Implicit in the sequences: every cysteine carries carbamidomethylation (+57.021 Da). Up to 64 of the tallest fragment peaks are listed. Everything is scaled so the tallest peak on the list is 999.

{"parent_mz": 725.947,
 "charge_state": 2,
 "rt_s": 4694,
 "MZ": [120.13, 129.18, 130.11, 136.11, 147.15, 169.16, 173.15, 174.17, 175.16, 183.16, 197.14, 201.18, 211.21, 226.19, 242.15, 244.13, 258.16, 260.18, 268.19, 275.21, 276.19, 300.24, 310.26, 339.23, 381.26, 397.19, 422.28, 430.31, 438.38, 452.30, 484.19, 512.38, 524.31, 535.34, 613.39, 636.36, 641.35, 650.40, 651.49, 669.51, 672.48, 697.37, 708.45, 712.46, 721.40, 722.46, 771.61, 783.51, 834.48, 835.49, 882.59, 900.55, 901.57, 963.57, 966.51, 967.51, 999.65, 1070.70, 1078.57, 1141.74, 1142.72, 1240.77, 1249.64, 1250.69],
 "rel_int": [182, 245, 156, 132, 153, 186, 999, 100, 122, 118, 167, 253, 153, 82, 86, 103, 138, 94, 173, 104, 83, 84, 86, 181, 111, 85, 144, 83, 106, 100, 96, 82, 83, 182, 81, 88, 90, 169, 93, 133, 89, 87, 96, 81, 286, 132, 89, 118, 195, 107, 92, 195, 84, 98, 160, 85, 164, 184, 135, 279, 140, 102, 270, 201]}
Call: IPVAAVEVLEAVIK - very strong, 99%
Modifications: none; Theoretical neutral mass: 1449.8807 Da; Intensity explained: 30%; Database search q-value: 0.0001; Precursor neutral mass: 1449.879 Da
Explained peaks: y1+ (147.15), y2+ (260.18), y4+ (430.31), y6+ (672.48), y7+ (771.61), y8+ (900.55), y9+ (999.65), y10+ (1070.70), y11+ (1141.74), y12+ (1240.77), y13++ (669.51), b2+ (211.21), b3+ (310.26), b4+ (381.26), b5+ (452.30), y1-H2O+ (129.18), y2-H2O+ (242.15), y8-H2O+ (882.59), a2+ (183.16), y8+ 13C (901.57), y11+ 13C (1142.72)

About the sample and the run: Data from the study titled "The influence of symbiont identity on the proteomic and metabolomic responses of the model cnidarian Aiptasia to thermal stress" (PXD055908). The analysed material came from Exaiptasia diaphana. The sample: material: host tissue fraction (symbionts removed). Digested with trypsin. Fragmentation by HCD; spectra measured on Orbitrap Fusion Lumos. Fragment masses are of low resolution, good to about 0.5 m/z.